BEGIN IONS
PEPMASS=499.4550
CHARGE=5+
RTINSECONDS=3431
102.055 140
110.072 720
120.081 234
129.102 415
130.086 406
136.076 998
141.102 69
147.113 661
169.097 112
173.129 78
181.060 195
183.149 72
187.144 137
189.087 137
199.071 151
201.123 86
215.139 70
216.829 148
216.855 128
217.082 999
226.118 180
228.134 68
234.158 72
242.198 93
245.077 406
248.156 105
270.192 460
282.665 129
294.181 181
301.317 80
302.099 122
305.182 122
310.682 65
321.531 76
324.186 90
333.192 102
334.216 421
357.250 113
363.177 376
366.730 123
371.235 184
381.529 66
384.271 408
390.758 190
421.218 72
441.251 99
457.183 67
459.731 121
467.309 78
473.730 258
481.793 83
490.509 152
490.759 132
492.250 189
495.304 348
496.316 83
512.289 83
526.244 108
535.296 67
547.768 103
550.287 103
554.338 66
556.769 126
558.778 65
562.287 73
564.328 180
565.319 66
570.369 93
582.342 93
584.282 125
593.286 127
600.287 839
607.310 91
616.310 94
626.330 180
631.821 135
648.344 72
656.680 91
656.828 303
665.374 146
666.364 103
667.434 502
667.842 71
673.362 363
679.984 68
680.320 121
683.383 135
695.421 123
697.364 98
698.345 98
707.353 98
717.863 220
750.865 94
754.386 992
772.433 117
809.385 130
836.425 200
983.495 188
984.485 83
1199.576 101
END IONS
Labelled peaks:
mz,ion
136.076,imm Y
110.072,imm H
147.113,y1
129.102,y1-18
130.086,y1-17
363.177,b3
473.730,b8^2+
717.863,y12^2+
371.235,y6^2+
226.118,b2
102.055,imm E
631.821,y10^2+
809.385,b7
680.320,b17^3+ M+1
357.250,y3
526.244,b4
550.287,y9^2+
616.310,b11^2+
607.310,b11-18^2+
656.680,y17^3+
324.186,y8^3+
562.287,y14^3+
421.218,int. PSVH
679.984,b17^3+
Peptide: PQHYPSVHITAYENDERVPLK (0.99)
Elemental formula: C112H169N31O34
Monoisotopic mass: 2492.2448 Da
Mass error: -2.5 ppm
Share of listed intensity explained: 30%
Protein match: Prolyl endopeptidase-like (Prepl, Q8C167)
Taxon: Mus musculus
Measured neutral mass: 2492.239 Da

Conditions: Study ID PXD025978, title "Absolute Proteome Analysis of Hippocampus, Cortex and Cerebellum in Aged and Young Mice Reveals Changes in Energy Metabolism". The biological material was derived from Mus musculus. Conditions of this sample: strain: C57BL/10J; extract: SDS lysate, MED FASP LysC and trypsin digest. Proteolysis: trypsin. Acquired on Q Exactive HF with HCD.